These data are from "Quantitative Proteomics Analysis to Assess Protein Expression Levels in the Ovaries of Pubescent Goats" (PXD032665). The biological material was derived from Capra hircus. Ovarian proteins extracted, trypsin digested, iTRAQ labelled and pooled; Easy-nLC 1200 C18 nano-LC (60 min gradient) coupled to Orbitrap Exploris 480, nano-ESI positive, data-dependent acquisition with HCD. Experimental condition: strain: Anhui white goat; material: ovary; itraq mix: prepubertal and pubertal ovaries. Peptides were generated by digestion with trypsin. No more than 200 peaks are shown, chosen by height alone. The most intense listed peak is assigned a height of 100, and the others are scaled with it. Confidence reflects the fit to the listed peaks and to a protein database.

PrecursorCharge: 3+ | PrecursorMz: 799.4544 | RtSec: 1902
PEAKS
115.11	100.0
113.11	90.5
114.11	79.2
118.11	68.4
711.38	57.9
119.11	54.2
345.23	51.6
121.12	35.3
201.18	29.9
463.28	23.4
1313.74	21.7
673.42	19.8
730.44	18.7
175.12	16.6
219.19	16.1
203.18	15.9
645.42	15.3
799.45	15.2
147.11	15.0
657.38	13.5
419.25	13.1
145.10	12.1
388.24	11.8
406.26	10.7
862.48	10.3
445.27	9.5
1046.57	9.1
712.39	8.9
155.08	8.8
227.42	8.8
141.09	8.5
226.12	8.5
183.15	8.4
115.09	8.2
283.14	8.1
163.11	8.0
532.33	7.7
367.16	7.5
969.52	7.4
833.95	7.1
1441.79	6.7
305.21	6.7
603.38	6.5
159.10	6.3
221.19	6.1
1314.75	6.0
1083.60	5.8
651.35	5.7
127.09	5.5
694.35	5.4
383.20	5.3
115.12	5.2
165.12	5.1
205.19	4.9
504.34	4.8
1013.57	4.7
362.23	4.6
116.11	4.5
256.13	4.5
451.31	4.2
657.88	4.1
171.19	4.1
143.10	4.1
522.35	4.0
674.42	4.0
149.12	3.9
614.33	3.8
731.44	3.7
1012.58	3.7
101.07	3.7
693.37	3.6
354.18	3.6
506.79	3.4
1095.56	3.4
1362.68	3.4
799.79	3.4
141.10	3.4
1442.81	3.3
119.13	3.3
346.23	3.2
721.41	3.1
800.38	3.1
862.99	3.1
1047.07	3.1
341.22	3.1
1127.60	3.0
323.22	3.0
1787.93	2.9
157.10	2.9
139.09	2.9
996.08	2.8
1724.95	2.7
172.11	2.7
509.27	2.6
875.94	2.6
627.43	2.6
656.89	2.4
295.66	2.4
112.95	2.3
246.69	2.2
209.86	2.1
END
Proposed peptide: (+304.21)-TGPIGPQGAP(+15.99)GK(+304.21)PGPDGLR
Probability correct: 75%
Not ruled out: something else, probability 25%
Neutral mass: 2395.341 Da
Peak assignments: y1 +R 175.12, y3 +GL 345.23, y6 +GPD 614.33, y7 +P 711.38, y10 +P(+15.99)GK(+304.21) 1313.74, y10++ 657.38, y12 +GA 1441.79, y12++ 721.41, y14++ +PQ 833.95, y15++ +G 862.48, b1 +(+304.21)-T 406.26, b2 +G 463.28, b4 +PI 673.42, b5 +G 730.44, b8 +PQG 1012.58, b9 +A 1083.60, y7-H2O 693.37, y7-NH3 694.35, b2-H2O 445.27, b17-NH3++ 1046.57, a3 532.33, a4 645.42, parent+++ 799.45, internal-GP-CO 127.09, internal-GP 155.08, internal-PQ 226.12, internal-GPQ 283.14, internal-PQGA 354.18, internal-PGPD 367.16, internal-P(+15.99)GK(+304.21) 603.38, internal-AP(+15.99)GK(+304.21) 674.42, imm Q 101.07, tag reporter 113.11, tag reporter 114.11, tag reporter 115.11, tag reporter 115.12, tag reporter 116.11, tag reporter 118.11, tag reporter 119.11, tag reporter 121.12, y3 isotope 346.23, y10++ isotope 657.88, y7 isotope 712.39, b5 isotope 731.44, parent+++ isotope 799.79, b17-NH3++ isotope 1047.07, y10 isotope 1314.75